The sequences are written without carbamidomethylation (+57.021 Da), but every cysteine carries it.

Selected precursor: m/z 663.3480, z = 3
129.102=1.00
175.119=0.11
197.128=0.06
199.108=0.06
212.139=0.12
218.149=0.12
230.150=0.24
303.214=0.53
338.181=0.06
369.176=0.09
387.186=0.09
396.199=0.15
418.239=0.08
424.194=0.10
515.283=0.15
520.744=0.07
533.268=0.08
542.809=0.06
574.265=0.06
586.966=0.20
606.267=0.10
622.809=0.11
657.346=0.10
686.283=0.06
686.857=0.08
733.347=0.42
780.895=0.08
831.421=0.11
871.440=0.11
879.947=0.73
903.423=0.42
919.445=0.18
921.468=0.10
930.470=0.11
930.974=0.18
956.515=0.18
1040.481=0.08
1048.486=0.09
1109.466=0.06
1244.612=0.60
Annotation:
175.119  y1
197.128  int(PV)
199.108  int(TP)
212.139  b2-H2O
230.150  b2
303.214  y2
387.186  int(TPTS)
418.239  y3
515.283  b5
533.268  y4
586.966  y16 3+
622.809  y11 2+
657.346  precursor-H2O 3+
686.857  y12 2+
733.347  y6
780.895  y14 2+
831.421  y15 2+
871.440  y16-NH3 2+
879.947  y16 2+
919.445  y8
921.468  y17-H2O 2+
930.470  y17 2+
930.974  y17 2+ isotope
1048.486  y9
1244.612  y11
Putative peptide: KTPTSTKPVESVAEDDKR
Match probability: 99%
Chemical formula: C83H142N24O32 | Mass error: -0.0 ppm | Share of listed intensity explained: 64% | Residues whose order the peaks leave open: P8-V9, S11-V12, A13-E14

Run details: The proteins had been digested by trypsin. Instrument = Orbitrap Fusion.